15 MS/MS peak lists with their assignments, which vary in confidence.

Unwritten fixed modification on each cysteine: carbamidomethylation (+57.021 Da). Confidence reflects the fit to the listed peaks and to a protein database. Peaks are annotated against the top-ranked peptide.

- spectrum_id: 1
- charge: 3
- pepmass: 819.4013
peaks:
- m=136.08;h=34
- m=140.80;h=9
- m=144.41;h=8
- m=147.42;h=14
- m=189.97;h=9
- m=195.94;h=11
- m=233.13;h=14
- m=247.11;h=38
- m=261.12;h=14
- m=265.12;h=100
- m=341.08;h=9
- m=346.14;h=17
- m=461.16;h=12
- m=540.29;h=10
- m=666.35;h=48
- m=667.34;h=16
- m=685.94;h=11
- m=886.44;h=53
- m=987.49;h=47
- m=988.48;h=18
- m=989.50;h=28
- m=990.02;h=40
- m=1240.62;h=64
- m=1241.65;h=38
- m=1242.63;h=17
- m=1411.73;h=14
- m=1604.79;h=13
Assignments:
m/z 666.35: y6
m/z 886.44: y8
m/z 987.49: y9
m/z 1240.62: y12
m/z 1604.79: y16
m/z 989.50: y19²⁺
m/z 346.14: b3-H2O
m/z 461.16: b4-H2O
m/z 265.12: a2
m/z 233.13: internal-PY-CO
m/z 261.12: internal-PY
m/z 136.08: immonium Y
Proposed sequence: EYADPYLGHGIGPVTGYGTAVYR
ID confidence: high
Molecular formula: C113H162N28O34
Theoretical neutral mass: 2455.1808 Da
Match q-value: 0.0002
Protein: RNA binding protein fox-1 homolog 3 (LOC113504662, A0A7E5WQ59)

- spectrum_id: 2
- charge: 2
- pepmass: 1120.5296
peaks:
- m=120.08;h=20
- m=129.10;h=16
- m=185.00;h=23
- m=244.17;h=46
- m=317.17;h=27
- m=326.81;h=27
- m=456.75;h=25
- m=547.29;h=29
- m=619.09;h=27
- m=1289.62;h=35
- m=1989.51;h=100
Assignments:
m/z 244.17: y2
m/z 547.29: y5
m/z 1289.62: y12
m/z 120.08: immonium F
Proposed sequence: FLNNEGYIDENGVIDTMAPK
ID confidence: low

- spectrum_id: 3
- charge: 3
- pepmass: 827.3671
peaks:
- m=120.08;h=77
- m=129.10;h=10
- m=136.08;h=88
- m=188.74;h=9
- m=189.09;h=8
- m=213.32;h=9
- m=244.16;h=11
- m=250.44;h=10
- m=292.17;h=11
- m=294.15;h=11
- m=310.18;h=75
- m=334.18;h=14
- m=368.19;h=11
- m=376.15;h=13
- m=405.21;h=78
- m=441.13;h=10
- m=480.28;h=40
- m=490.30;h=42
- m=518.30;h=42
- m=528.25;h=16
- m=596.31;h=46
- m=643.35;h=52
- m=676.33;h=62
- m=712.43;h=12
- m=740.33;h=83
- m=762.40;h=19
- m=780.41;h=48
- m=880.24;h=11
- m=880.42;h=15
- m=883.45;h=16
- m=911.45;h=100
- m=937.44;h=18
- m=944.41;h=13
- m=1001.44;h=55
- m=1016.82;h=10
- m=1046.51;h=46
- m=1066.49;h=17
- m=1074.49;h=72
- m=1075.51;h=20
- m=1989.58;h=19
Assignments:
m/z 294.15: y2
m/z 528.25: y4
m/z 740.33: y6
m/z 944.41: y8
m/z 1001.44: y9
m/z 596.31: b6
m/z 780.41: b8
m/z 911.45: b9
m/z 1074.49: b10
m/z 129.10: y1-H2O
m/z 676.33: y6-CH4SO
m/z 880.42: y8-CH4SO
m/z 937.44: y9-CH4SO
m/z 1066.49: y10-CH4SO
m/z 762.40: b8-H2O
m/z 883.45: a9
m/z 1046.51: a10
m/z 376.15: internal-PDY
m/z 120.08: immonium F
m/z 136.08: immonium Y
Proposed sequence: GRDVPAPSMYFEEGGFPDYAM(ox)K
ID confidence: high
Molecular formula: C111H158N26O35S2
Theoretical neutral mass: 2479.0824 Da
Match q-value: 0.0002

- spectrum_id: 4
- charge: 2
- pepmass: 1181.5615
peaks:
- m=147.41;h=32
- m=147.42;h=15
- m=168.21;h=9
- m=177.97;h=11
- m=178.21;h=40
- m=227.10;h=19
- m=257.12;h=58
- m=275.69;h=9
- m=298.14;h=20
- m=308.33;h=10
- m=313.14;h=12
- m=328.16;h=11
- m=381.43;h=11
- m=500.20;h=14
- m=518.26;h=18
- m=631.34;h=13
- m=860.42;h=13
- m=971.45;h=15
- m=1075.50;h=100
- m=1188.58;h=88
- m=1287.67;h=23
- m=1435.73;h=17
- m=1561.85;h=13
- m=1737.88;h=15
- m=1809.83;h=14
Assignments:
m/z 518.26: y5
m/z 631.34: y6
m/z 860.42: y8
m/z 1075.50: y10
m/z 1188.58: y11
m/z 1287.67: y12
m/z 257.12: b3
m/z 328.16: b4
m/z 971.45: y9-NH3
m/z 227.10: internal-PE
m/z 298.14: internal-APE
m/z 500.20: internal-PEASD
Proposed sequence: AANAPEASDTFVLSQNDINDAAK
ID confidence: high
Molecular formula: C99H156N28O39
Theoretical neutral mass: 2361.1084 Da
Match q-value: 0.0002
Protein: Coatomer subunit gamma (LOC113502389, A0A7E5WGA9)

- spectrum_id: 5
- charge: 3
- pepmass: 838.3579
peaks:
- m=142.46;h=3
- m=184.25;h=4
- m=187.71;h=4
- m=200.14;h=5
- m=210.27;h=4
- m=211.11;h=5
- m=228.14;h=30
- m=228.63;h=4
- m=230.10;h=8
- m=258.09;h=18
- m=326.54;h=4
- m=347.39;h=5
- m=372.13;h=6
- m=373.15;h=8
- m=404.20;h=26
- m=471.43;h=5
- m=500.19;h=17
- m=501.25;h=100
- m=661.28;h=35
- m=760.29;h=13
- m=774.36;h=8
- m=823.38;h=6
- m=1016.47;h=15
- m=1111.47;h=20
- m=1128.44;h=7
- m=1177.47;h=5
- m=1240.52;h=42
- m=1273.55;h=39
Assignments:
m/z 404.20: y3
m/z 661.28: y5
m/z 774.36: y6
m/z 1016.47: y8
m/z 1273.55: y10
m/z 228.14: b2
m/z 501.25: b4
m/z 823.38: b7
m/z 1111.47: b9
m/z 1240.52: b10
m/z 211.11: b2-NH3
m/z 200.14: a2
m/z 230.10: internal-PC-CO
m/z 258.09: internal-PC
m/z 372.13: internal-PCN
m/z 500.19: internal-PCNQ
Proposed sequence: INICGHQCQEPCNQICPPCK
ID confidence: high
Molecular formula: C100H161N33O33S5
Theoretical neutral mass: 2512.0538 Da
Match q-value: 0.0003
Protein: NFX1-type zinc finger-containing protein 1-like (LOC113498514, A0A7E5W1E6)

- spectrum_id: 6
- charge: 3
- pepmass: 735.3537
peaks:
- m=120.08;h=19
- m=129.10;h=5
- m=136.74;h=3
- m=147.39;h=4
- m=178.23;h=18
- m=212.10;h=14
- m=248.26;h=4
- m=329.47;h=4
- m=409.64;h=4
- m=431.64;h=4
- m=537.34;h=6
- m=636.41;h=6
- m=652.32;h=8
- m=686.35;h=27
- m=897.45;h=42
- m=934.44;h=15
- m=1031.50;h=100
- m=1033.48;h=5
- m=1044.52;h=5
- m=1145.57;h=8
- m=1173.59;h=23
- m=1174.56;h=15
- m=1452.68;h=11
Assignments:
m/z 652.32: y5
m/z 934.44: y8
m/z 1031.50: y9
m/z 686.35: b6
m/z 897.45: b8
m/z 1044.52: b9
m/z 129.10: y1-H2O
m/z 212.10: internal-PN
m/z 120.08: immonium F
Proposed sequence: RLSEEAPNFEPPGQPCTFK
ID confidence: high
Molecular formula: C97H146N26O31S
Theoretical neutral mass: 2203.0368 Da
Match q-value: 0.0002

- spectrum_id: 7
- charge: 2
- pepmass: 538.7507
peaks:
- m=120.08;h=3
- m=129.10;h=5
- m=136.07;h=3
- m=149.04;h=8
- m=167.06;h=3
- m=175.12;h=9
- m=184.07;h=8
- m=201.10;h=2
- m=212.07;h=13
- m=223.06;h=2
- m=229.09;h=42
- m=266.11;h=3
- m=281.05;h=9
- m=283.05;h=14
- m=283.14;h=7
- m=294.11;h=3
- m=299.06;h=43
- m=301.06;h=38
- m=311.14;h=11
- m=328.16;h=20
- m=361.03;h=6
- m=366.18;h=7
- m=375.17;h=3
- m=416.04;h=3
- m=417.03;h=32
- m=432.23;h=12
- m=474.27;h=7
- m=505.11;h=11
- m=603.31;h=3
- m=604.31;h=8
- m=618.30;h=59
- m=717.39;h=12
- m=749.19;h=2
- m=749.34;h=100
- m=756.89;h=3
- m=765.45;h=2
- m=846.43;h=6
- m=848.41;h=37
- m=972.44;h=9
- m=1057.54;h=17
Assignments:
m/z 175.12: y1
m/z 432.23: y3
m/z 618.30: y5
m/z 749.34: y6
m/z 375.17: y6²⁺
m/z 848.41: y7
m/z 229.09: b2
m/z 328.16: b3
m/z 212.07: b2-NH3
m/z 311.14: b3-NH3
m/z 201.10: a2
Proposed sequence: NNVMGEAWR
ID confidence: very high
Molecular formula: C45H69N15O14S
Theoretical neutral mass: 1075.4869 Da
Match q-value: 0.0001

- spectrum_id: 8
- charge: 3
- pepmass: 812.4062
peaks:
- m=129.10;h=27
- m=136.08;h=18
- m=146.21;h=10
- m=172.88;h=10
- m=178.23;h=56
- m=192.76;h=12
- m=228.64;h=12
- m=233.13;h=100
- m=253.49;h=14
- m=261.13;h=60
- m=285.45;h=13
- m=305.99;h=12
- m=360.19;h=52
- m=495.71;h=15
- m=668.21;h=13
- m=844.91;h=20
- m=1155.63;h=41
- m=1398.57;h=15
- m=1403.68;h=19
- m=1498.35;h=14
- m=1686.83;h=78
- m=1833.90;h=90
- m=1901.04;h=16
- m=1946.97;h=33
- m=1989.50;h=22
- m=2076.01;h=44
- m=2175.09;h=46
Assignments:
m/z 1686.83: y15
m/z 1833.90: y16
m/z 1946.97: y17
m/z 2076.01: y18
m/z 2175.09: y19
m/z 261.13: b2
m/z 360.19: b3
m/z 129.10: y1-H2O
m/z 233.13: a2
Proposed sequence: M(ox)LVELFPDLEGGRPIEDSHHK
ID confidence: high
Molecular formula: C107H167N29O34S
Theoretical neutral mass: 2434.1951 Da
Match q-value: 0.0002
Protein: Geranylgeranyl transferase type-2 subunit alpha (LOC113493518, A0A7E5VGD0)

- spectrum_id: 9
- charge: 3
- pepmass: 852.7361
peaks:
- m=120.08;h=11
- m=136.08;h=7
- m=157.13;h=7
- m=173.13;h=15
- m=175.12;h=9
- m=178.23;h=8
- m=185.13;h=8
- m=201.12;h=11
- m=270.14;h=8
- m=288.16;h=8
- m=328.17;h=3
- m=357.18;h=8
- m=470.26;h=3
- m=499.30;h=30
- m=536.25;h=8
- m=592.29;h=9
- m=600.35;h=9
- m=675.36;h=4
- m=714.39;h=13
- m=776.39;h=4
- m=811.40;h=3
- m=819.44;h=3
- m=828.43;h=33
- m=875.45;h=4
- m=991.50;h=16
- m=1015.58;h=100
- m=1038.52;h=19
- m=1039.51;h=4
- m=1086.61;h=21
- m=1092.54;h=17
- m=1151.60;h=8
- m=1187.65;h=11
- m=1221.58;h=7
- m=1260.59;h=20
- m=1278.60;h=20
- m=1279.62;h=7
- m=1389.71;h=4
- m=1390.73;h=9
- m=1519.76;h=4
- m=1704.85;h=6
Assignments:
m/z 175.12: y1
m/z 499.30: y4
m/z 600.35: y5
m/z 714.39: y6
m/z 828.43: y7
m/z 991.50: y8
m/z 1092.54: y9
m/z 1221.58: y10
m/z 201.12: b2
m/z 288.16: b3
m/z 1278.60: b12
m/z 811.40: y7-NH3
m/z 270.14: b3-H2O
m/z 357.18: b4-H2O
m/z 470.26: b5-H2O
m/z 1260.59: b12-H2O
m/z 173.13: a2
m/z 120.08: immonium F
m/z 136.08: immonium Y
Proposed sequence: SLSSLVDNSNNFGETYNNTPNLR
ID confidence: very high
Molecular formula: C107H166N32O41
Theoretical neutral mass: 2555.1888 Da
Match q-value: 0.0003
Protein: Uncharacterized protein LOC113492785 (LOC113492785, A0A7E5VDB7)

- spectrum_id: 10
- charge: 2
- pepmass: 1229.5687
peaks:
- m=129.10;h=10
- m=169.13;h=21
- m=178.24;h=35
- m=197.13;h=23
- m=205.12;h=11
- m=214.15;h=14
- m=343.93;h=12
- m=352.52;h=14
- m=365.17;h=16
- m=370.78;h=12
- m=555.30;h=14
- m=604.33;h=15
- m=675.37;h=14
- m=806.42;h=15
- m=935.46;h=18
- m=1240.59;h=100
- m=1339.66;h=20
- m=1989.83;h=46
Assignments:
m/z 604.33: y5
m/z 675.37: y6
m/z 806.42: y7
m/z 935.46: y8
m/z 1240.59: y11
m/z 1339.66: y12
m/z 555.30: b6
m/z 129.10: a2
m/z 169.13: internal-VP-CO
m/z 197.13: internal-VP
Proposed sequence: GVPVMASNM(ox)DTVGTFEMAQELSK
ID confidence: moderate
Runners-up: GVPVM(ox)ASNMDTVGTFEMAQELSK (very low)
Positional isomers that this scan does not fully resolve.
Protein: GMP reductase (LOC113494314, A0A7E5VJD3)

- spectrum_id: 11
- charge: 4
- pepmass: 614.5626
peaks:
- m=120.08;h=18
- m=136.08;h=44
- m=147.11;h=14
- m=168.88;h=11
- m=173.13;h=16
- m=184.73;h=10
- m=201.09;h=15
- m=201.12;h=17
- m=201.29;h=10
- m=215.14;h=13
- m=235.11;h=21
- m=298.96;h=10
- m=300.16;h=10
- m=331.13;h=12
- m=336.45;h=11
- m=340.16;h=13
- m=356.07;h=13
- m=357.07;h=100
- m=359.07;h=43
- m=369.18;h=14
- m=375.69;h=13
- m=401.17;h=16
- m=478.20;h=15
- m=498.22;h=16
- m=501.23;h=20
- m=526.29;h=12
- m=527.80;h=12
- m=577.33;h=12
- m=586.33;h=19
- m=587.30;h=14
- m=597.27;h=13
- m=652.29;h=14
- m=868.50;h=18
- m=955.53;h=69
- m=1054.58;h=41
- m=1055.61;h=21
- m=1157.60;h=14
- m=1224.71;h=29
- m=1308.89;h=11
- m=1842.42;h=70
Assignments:
m/z 147.11: y1
m/z 868.50: y7
m/z 955.53: y8
m/z 1054.58: y9
m/z 527.80: y9²⁺
m/z 577.33: y10²⁺
m/z 1224.71: y11
m/z 478.20: b8²⁺
m/z 136.08: immonium Y
Proposed sequence: EKHDNMAELYAVVSTLQHLEK
ID confidence: high
Molecular formula: C107H171N29O35S
Theoretical neutral mass: 2454.2213 Da
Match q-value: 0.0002

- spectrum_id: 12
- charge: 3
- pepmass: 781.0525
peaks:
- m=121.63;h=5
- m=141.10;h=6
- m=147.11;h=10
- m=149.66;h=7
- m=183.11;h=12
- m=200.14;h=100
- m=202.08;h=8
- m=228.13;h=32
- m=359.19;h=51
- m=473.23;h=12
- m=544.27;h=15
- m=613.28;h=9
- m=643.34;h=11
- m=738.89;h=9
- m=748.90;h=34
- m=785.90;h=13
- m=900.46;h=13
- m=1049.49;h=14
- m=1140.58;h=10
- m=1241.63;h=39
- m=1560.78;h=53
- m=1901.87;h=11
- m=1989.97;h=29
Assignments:
m/z 147.11: y1
m/z 359.19: y3
m/z 473.23: y4
m/z 544.27: y5
m/z 643.34: y6
m/z 1140.58: y10
m/z 1241.63: y11
m/z 785.90: y14²⁺
m/z 228.13: b2
m/z 200.14: a2
m/z 202.08: internal-NS
Proposed sequence: NLNSNDITDITHNFVVANPDK
ID confidence: high
Molecular formula: C100H157N29O36
Theoretical neutral mass: 2340.1346 Da
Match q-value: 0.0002
Protein: Uncharacterized protein LOC113492773 isoform X1 (LOC113492773, A0A7E5VDA6)

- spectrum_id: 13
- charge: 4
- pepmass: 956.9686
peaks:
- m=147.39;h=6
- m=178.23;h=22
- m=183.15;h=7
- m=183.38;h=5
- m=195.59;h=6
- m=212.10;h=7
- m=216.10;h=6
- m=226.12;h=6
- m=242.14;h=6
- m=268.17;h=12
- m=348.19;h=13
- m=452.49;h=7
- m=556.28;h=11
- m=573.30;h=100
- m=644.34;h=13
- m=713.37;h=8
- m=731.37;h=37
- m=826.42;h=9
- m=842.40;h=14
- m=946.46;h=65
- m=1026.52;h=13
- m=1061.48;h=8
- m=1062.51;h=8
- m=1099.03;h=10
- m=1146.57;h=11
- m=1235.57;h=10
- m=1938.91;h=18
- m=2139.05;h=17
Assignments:
m/z 348.19: y3
m/z 573.30: y5
m/z 644.34: y6
m/z 731.37: y7
m/z 946.46: y9
m/z 1146.57: y11
m/z 1938.91: b20
m/z 556.28: y5-NH3
m/z 713.37: y7-H2O
m/z 842.40: y8-NH3
m/z 216.10: internal-SQ
m/z 226.12: internal-PQ
m/z 268.17: internal-PLG
Proposed sequence: (ac)-MVPLGPGPGHPAAHQTHGGPSANLSGPNSLSQSAPQSNK
ID confidence: low

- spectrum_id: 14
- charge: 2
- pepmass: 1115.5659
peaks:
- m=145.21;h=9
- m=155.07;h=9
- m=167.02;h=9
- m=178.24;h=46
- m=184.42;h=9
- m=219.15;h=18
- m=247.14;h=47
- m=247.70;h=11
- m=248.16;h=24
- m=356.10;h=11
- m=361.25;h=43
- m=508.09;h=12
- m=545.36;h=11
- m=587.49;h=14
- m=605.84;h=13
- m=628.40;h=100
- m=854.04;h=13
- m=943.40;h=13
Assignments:
m/z 248.16: y2
m/z 361.25: y3
m/z 628.40: y6
m/z 247.14: b2
m/z 219.15: a2
Proposed sequence: VFVQGQQNADNWSQPAVITK
ID confidence: low

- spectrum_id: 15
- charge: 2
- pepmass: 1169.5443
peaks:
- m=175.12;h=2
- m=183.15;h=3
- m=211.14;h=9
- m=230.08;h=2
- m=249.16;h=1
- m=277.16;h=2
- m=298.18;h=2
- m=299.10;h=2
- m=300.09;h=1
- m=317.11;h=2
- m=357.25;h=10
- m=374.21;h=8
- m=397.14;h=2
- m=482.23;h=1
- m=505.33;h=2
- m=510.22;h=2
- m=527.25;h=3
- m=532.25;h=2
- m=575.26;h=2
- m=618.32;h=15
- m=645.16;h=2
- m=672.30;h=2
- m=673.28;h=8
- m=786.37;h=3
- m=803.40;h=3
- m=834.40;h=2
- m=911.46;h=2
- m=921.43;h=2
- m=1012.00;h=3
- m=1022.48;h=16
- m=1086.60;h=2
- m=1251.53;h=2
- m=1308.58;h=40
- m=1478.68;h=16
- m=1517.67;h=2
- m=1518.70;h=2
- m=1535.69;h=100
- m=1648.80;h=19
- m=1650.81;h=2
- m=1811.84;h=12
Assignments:
m/z 175.12: y1
m/z 618.32: y5
m/z 834.40: y7
m/z 921.43: y8
m/z 1022.48: y9
m/z 1251.53: y11
m/z 1308.58: y12
m/z 1478.68: y14
m/z 1535.69: y15
m/z 1648.80: y16
m/z 1811.84: y17
m/z 230.08: b2
m/z 317.11: b3
m/z 527.25: b5
m/z 803.40: b7
m/z 1517.67: y15-H2O
m/z 299.10: b3-H2O
m/z 300.09: b3-NH3
m/z 397.14: b4-NH3
m/z 510.22: b5-NH3
m/z 672.30: b6-H2O
m/z 673.28: b6-NH3
m/z 786.37: b7-NH3
m/z 183.15: internal-PL-CO
m/z 211.14: internal-PL
m/z 249.16: internal-LY-CO
m/z 277.16: internal-LY
m/z 298.18: internal-SPL
m/z 374.21: internal-PLY
Proposed sequence: DNSPLYIGGIGNDTSTDNELSR
ID confidence: very high
Molecular formula: C96H152N28O40
Theoretical neutral mass: 2337.0721 Da
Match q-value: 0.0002

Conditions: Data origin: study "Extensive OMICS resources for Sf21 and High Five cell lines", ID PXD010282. Organisms in this study: Spodoptera frugiperda and Trichoplusia ni. Protein digestion was performed with trypsin. Fragment peaks have been charge-reduced to 1+ wherever their charge could be determined.